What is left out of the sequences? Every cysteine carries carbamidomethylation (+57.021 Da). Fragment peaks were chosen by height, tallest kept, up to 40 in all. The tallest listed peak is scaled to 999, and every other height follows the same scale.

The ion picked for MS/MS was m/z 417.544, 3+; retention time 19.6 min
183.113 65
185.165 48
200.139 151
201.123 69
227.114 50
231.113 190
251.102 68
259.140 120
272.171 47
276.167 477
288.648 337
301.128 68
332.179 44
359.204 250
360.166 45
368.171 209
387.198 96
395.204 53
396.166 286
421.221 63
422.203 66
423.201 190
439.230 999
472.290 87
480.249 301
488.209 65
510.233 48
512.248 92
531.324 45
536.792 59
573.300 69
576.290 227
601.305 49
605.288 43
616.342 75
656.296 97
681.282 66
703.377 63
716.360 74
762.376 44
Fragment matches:
- y2 +TR, 276.167
- y3 +M(+15.99), 423.201
- y8(2+), 512.248
- y2-NH3, 259.140
- y3-CH4SO, 359.204
- y4-CH4SO, 472.290
- y6-CH4SO, 716.360
- y8-CH4SO(2+), 480.249
- a2, 200.139
Match: NLSRDEIM(+15.99)TR
Estimated probability: 90%
Lower-ranked matches: nothing close
Modifications: oxidation on M8
Formula: C49H87N17O19S
Theoretical neutral mass: 1249.6085 Da
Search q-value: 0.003

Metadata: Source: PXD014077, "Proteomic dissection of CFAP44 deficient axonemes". Sample from Leishmania mexicana MHOM/GT/2001/U1103. Promastigotes extracted with 1% octylglucoside, then 1M NaCl; flagellar skeletons purified by sucrose gradient centrifugation; FASP tryptic digestion; LC-MS/MS on Q Exactive; label-free quantitation (SINQ). Sample details: strain: MHOM/GT/2001/U1103 Cas9 T7; material: flagellar skeletons (axonemes) of promastigotes; genotype: parental (Cas9 T7); extract: detergent- and salt-insoluble flagellar skeleton fraction. Digestion enzyme: trypsin. Fragmentation: HCD; instrument: Q Exactive.